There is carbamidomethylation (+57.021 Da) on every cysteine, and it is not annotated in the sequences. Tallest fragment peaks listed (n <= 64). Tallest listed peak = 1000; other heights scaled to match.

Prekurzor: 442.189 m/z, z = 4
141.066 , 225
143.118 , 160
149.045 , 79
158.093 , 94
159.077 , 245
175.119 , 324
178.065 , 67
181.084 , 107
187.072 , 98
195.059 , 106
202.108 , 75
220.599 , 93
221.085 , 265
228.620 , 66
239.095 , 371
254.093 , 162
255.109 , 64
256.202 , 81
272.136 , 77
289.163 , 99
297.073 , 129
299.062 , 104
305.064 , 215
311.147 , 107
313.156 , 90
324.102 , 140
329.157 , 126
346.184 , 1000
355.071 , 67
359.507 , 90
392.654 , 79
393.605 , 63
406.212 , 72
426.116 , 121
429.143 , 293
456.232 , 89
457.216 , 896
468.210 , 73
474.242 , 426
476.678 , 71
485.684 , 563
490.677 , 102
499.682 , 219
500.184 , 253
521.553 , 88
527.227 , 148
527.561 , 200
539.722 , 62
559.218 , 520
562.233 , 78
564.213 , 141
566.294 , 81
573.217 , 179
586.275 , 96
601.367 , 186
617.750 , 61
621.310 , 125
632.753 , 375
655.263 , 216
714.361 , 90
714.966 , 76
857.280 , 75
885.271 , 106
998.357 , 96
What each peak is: 175.119 y1 +R | 289.163 y2 +N | 346.184 y3 +G | 474.242 y4 +Q | 621.310 y5 +F | 187.072 b2 +GE | 885.271 b8 | 998.357 b9 +L | 158.093 y1-NH3 | 272.136 y2-NH3 | 329.157 y3-NH3 | 456.232 y4-H2O | 457.216 y4-NH3 | 159.077 a2 | 857.280 a8
Putative peptide: GECQSEGVLFFQGNR + a calcium ion in place of two protons (+37.947 Da) (site open), 0.90
Precursor neutral mass: 1764.727 Da

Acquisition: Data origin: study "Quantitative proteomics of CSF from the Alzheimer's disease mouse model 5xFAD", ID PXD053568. Sample: Mus musculus. Experimental condition: material: cerebrospinal fluid. Enzyme: trypsin. The mass spectrometer used was Q Exactive HF, with HCD as the fragmentation method.